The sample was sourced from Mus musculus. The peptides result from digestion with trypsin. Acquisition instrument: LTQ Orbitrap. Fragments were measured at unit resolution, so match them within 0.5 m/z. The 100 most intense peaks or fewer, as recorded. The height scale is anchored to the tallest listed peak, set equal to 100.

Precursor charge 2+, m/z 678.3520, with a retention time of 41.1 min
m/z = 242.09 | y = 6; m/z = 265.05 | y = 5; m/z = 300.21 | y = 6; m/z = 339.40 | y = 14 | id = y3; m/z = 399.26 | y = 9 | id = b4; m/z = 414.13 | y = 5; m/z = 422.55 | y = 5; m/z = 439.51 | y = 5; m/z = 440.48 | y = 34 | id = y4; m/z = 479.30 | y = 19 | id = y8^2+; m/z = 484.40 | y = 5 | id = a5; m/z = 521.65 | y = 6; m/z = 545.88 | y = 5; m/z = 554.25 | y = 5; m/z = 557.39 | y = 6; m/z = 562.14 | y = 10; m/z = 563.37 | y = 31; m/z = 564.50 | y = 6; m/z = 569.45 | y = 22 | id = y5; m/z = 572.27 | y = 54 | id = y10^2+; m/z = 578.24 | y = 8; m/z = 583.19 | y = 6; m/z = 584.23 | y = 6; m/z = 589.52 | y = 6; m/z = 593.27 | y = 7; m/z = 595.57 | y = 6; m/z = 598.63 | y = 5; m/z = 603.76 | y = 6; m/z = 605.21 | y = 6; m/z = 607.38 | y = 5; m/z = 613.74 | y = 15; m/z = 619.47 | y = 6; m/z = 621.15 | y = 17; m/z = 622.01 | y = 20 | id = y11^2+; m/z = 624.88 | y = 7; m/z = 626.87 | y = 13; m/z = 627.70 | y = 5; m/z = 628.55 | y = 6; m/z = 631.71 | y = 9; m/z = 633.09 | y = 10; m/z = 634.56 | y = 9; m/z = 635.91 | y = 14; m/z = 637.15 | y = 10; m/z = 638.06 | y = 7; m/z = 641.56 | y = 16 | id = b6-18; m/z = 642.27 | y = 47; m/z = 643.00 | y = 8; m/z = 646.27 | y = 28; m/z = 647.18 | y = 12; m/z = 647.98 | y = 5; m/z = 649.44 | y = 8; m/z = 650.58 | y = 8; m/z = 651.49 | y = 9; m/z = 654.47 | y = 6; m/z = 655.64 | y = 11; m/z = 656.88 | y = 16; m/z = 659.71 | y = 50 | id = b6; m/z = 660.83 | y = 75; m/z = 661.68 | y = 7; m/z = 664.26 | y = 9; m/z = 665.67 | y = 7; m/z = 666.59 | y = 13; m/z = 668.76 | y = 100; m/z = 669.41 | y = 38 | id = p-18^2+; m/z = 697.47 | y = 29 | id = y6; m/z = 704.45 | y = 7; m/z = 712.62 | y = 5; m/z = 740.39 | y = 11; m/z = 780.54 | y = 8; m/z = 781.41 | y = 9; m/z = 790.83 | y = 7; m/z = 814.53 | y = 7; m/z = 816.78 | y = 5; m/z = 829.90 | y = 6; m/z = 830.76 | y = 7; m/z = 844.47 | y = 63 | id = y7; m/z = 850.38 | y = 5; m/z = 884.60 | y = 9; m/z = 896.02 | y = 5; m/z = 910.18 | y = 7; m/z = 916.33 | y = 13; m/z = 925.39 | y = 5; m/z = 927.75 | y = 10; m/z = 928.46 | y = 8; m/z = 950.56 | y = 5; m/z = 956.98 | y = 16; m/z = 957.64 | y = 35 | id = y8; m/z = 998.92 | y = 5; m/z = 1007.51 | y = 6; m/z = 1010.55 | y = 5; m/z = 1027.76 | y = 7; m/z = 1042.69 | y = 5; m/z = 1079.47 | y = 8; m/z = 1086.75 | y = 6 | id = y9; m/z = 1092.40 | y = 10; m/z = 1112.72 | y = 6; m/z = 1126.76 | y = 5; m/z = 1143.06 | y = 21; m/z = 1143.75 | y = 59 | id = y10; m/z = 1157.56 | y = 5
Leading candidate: LVGEIM(ox)QETGTR(+6), probability 99%
Formula: C49[13C]6H96N16O21S
Backbone bonds with an ion: 9 of 11
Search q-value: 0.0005
Protein match: Vigilin (Hdlbp, Q8VDJ3)
Protein's organism: Mus musculus
Order not shown by the fragments: G10-R12